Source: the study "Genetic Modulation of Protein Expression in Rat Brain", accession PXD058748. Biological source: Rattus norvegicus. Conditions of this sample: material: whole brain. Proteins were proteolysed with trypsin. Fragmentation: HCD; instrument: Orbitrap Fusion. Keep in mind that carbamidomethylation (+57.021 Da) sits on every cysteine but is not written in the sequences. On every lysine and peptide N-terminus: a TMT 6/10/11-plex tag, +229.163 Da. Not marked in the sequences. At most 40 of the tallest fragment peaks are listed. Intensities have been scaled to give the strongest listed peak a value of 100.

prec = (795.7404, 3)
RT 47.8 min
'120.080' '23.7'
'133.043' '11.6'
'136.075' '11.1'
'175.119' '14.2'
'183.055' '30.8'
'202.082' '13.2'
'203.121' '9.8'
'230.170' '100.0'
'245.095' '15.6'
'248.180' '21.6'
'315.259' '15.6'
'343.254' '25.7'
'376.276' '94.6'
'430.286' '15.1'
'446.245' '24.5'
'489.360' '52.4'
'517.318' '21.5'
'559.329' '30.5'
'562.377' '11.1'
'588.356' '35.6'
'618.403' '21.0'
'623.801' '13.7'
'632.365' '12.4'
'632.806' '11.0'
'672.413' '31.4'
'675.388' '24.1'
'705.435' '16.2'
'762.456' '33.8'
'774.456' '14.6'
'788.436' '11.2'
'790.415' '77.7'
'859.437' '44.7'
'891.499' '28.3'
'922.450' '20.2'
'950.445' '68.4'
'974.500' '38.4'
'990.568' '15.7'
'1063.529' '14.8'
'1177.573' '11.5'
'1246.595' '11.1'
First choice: ISSASDCINSMVEGSELK
Confidence: confident
Modified residues: only the fixed ones
Theoretical neutral mass: 2384.1969 Da
Backbone bonds with an ion: 16 of 17
Protein match: Phosphoinositide phospholipase C (Plcl2, F1M324)
Location: 134-151
Taxon: Rattus norvegicus
Order not shown by the fragments: S10-M11
Marked peaks:
133.043: imm. C(cam)
202.082: int(NS)
230.170: tag ion
315.259: a1
343.254: b1
376.276: y1
430.286: b2
489.360: y2
517.318: b3
588.356: b4
618.403: y3
675.388: b5
705.435: y4
762.456: y5
790.415: b6
891.499: y6
922.450: a7
950.445: b7
990.568: y7
1063.529: b8
1177.573: b9
1246.595: b10-H2O